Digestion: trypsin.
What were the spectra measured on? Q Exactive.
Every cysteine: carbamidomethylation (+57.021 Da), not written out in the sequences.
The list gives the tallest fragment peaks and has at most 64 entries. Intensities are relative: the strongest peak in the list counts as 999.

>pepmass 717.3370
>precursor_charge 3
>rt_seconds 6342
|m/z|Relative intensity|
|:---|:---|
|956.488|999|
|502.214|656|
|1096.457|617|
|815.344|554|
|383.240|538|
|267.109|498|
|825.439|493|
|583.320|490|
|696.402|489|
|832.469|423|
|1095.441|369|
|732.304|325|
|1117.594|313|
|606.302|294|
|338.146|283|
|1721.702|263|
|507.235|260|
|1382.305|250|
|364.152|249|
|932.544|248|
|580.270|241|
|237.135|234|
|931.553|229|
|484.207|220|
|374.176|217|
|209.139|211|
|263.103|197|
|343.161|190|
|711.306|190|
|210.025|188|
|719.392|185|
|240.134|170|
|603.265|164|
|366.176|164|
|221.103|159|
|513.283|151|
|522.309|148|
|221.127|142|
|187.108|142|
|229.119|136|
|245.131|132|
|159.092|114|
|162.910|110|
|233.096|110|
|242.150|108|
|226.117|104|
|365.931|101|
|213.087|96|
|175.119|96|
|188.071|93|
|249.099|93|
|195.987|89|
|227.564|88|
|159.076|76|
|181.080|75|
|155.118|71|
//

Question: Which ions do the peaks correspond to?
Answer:
383.240 → y3+
583.320 → y5+
696.402 → y6+
825.439 → y7+
956.488 → y8+
502.214 → b4+
603.265 → b5+
732.304 → b6+
1095.441 → b9+
484.207 → b4-H2O+
815.344 → b7-H2O+
338.146 → int AEH
364.152 → int TFD
366.176 → int EHV
374.176 → int MEL

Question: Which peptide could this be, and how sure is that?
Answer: (ac)-SEKDTETFDVMELAEHVK - near certain, 99%

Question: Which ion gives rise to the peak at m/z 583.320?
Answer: The identity of the m/z 583.320 peak is y5+: the last 5 residues (AEHVK), charge 1+.

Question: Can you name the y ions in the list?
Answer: y3, y5, y6, y7 and y8.

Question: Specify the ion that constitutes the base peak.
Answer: Ion: y8+. m/z: 956.488. Corresponds to the last 8 residues (MELAEHVK), charge 1+.

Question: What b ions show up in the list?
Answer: b4, b5, b6 and b9.